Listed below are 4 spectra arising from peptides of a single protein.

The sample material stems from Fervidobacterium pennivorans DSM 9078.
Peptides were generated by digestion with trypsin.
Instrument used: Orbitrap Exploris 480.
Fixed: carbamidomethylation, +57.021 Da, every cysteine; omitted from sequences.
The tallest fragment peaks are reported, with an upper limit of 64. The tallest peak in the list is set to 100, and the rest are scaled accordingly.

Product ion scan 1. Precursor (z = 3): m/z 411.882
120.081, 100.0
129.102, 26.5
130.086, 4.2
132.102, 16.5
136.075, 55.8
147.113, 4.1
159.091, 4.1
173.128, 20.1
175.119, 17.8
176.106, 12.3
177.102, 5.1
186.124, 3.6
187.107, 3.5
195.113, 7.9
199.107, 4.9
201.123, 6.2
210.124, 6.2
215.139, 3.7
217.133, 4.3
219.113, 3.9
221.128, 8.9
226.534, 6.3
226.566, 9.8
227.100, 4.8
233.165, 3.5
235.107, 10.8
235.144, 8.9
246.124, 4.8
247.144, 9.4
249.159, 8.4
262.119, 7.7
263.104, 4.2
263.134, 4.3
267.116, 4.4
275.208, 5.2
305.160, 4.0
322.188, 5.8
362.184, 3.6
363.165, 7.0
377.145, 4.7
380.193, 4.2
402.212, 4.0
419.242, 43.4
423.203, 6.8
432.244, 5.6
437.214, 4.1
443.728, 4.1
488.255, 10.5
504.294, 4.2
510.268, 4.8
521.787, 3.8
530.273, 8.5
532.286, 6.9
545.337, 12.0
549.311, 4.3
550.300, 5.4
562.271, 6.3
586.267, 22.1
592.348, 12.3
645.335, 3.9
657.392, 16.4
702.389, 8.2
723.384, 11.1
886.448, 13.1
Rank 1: FTVYMGPYKK
Certainty: very strong, 98%
Labelled peaks: 147.11 -> y1+, 275.21 -> y2+, 592.35 -> y5+, 723.38 -> y6+, 886.45 -> y7+, 443.73 -> y7++, 129.10 -> y1-H2O+, 130.09 -> y1-NH3+, 221.13 -> a2+, 120.08 -> imm(F), 136.08 -> imm(Y)

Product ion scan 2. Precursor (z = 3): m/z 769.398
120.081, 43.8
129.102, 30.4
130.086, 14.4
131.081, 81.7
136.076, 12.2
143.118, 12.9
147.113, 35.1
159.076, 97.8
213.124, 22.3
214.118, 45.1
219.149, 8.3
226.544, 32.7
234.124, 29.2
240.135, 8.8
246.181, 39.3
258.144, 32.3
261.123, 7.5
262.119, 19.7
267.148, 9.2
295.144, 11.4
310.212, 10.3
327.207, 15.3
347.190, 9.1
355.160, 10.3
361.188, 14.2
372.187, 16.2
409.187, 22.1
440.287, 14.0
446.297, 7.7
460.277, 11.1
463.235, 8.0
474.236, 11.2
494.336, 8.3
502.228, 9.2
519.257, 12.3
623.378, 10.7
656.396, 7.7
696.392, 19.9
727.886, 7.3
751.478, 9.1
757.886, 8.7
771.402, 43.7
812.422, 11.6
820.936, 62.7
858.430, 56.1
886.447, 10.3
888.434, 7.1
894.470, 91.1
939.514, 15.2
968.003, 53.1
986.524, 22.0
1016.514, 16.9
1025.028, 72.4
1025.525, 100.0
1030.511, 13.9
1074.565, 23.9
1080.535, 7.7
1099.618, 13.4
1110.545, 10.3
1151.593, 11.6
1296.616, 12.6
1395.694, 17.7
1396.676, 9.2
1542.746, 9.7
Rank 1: SAVNFFVSFRPDKDYSSIVK
Certainty: very strong, 99%
Labelled peaks: 147.11 -> y1+, 246.18 -> y2+, 446.30 -> y4+, 696.39 -> y6+, 939.51 -> y8+, 1151.59 -> y10+, 727.89 -> y12++, 771.40 -> y13++, 820.94 -> y14++, 894.47 -> y15++, 968.00 -> y16++, 1025.03 -> y17++, 1074.57 -> y18++, 159.08 -> b2+, 258.14 -> b3+, 372.19 -> b4+, 519.26 -> b5+, 1080.54 -> b19++, 129.10 -> y1-H2O+, 130.09 -> y1-NH3+, 812.42 -> y14-NH3++, 1016.51 -> y17-NH3++, 240.14 -> b3-H2O+, 355.16 -> b4-NH3+, 502.23 -> b5-NH3+, 131.08 -> a2+, 214.12 -> internal VN, 234.12 -> internal NF-CO, 262.12 -> internal NF, 267.15 -> internal FF-CO, 295.14 -> internal FF, 361.19 -> internal VNF, 409.19 -> internal NFF, 120.08 -> imm(F), 136.08 -> imm(Y), 1025.53 -> y17++ iso1

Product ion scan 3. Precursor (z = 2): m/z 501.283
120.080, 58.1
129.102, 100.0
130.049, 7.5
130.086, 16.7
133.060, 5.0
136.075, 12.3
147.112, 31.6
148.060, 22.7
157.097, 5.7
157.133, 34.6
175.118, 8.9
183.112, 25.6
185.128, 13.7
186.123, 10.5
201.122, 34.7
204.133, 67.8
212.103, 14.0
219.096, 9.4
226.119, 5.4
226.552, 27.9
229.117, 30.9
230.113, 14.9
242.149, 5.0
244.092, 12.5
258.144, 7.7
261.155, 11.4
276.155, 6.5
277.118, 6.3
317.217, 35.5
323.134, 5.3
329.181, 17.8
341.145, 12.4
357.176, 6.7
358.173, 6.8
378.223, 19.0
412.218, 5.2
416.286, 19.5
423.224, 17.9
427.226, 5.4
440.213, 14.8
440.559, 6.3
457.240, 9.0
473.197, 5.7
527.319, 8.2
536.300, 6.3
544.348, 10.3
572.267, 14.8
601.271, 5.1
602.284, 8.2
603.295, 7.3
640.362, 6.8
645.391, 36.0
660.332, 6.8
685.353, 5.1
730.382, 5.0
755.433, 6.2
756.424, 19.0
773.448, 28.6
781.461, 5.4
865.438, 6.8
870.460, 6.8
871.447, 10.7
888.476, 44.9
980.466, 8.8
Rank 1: LDQTQVIGK
Certainty: very strong, 99%
Labelled peaks: 147.11 -> y1+, 204.13 -> y2+, 317.22 -> y3+, 416.29 -> y4+, 544.35 -> y5+, 645.39 -> y6+, 773.45 -> y7+, 888.48 -> y8+, 229.12 -> b2+, 357.18 -> b3+, 685.35 -> b6+, 129.10 -> y1-H2O+, 130.09 -> y1-NH3+, 186.12 -> y2-H2O+, 527.32 -> y5-NH3+, 755.43 -> y7-H2O+, 756.42 -> y7-NH3+, 378.22 -> y7-H2O++, 870.46 -> y8-H2O+, 871.45 -> y8-NH3+, 440.21 -> b4-H2O+, 201.12 -> a2+, 329.18 -> a3+, 212.10 -> internal QT-H2O, 230.11 -> internal QT, 244.09 -> internal DQ, 358.17 -> internal QTQ, 457.24 -> internal QTQV, 473.20 -> internal DQTQ

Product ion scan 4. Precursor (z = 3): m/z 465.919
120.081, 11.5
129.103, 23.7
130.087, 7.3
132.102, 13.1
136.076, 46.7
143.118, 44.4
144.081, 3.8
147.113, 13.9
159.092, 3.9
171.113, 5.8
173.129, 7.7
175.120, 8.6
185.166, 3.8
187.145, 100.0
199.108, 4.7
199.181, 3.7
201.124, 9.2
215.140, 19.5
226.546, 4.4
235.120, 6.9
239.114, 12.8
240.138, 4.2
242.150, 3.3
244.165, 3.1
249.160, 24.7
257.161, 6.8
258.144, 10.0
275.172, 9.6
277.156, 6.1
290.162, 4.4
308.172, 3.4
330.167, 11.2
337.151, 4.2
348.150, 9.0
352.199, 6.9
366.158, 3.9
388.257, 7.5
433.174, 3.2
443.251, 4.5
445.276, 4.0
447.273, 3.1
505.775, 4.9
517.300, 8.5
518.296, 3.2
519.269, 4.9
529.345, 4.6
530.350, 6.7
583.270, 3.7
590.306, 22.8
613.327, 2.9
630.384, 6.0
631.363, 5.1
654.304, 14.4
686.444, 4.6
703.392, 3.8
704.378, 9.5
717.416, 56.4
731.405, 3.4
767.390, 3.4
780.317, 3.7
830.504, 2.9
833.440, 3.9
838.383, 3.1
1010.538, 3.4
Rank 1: GISQHELWGIQK
Certainty: very strong, 99%
Labelled peaks: 147.11 -> y1+, 275.17 -> y2+, 388.26 -> y3+, 445.28 -> y4+, 631.36 -> y5+, 1010.54 -> y8+, 505.78 -> y8++, 613.33 -> y10++, 171.11 -> b2+, 258.14 -> b3+, 129.10 -> y1-H2O+, 130.09 -> y1-NH3+, 257.16 -> y2-H2O+, 240.14 -> b3-H2O+, 143.12 -> a2+, 159.09 -> imm(W)

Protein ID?
Membrane protein insertase YidC (yidC, H9UCU1).

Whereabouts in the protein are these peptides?
SAVNFFVSFRPDKDYSSIVK (156-175), LDQTQVIGK (180-188), FTVYMGPYKK (192-201), GISQHELWGIQK (434-445).

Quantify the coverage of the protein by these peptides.
Coverage: 51 of 448 residues, 11%.